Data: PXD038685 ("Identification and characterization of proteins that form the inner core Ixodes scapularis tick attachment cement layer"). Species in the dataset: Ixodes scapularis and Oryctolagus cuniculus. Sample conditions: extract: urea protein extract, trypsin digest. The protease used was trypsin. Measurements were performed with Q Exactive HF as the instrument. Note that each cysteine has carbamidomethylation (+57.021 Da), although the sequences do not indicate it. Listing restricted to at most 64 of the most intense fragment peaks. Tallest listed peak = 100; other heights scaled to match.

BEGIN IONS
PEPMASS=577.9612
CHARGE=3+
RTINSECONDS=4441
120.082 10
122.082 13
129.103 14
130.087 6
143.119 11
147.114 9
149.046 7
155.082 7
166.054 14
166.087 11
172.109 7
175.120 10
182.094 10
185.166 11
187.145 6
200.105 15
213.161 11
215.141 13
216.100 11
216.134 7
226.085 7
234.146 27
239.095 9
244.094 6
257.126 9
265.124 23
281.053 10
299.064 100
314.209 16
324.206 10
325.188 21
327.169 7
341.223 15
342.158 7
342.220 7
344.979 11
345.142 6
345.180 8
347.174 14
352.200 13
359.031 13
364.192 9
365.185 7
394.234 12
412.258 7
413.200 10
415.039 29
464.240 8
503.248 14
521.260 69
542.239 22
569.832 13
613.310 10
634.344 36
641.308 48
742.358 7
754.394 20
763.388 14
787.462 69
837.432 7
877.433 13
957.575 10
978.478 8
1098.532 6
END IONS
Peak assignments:
120.082,Imm-F
129.103,y1-H2O
130.087,y1-NH3
147.114,y1
216.134,y2-H2O
234.146,y2
314.209,int. VIT
342.158,b3
345.142,int. TNE
345.180,y3-H2O
413.200,b4
464.240,y4
503.248,y5-H2O
521.260,y5
542.239,b5
613.310,a6
634.344,y6
641.308,b6
754.394,b7
763.388,y7
837.432,b8-H2O
877.433,y8
978.478,y9
1098.532,b10
Top candidate: GFHAEVITNELGTESK (near certain)
PTMs: none | Theoretical neutral mass: 1730.8475 Da | Mass error: +8.2 ppm | Bonds covered: 12 of 15 | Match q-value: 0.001 | Precursor neutral mass: 1730.862 Da | Peptide ends: one end was not made by the enzyme | Order taken from the database: G1-H3, T13-E14